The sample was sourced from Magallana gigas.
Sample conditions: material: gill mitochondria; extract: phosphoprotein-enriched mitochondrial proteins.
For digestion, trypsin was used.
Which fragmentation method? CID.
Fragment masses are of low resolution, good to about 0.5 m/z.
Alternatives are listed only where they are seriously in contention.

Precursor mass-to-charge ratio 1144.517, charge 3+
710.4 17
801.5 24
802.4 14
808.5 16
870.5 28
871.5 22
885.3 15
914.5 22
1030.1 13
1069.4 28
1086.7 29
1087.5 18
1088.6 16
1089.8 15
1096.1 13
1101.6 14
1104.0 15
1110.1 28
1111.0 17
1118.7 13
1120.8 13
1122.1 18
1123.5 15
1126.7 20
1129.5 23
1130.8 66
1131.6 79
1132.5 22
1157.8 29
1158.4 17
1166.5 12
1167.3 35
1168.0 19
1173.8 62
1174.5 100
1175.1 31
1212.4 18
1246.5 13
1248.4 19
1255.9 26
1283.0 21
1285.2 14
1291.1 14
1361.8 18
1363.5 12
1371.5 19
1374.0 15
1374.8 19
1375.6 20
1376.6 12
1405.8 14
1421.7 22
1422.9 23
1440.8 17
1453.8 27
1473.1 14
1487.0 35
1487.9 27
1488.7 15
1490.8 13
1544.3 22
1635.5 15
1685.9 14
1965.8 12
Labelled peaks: y6 at 710.4 | y7 at 870.5 | y20 2+ at 1089.8 | y22 2+ at 1173.8 | y24 2+ at 1291.1 | y27 2+ at 1487.0 | b9 at 1086.7 | b10 at 1157.8 | y13-NH3 at 1422.9 | b25 2+ or y25-H2O 2+ at 1361.8 | b9 iso1 at 1087.5
Assignment: SSWVMTC(cam)AYAPSGSYVAC(pam)GGLDNIC(cam)SIYSLK
Confidence: long shot, 35%
Measured neutral mass: 3430.529 Da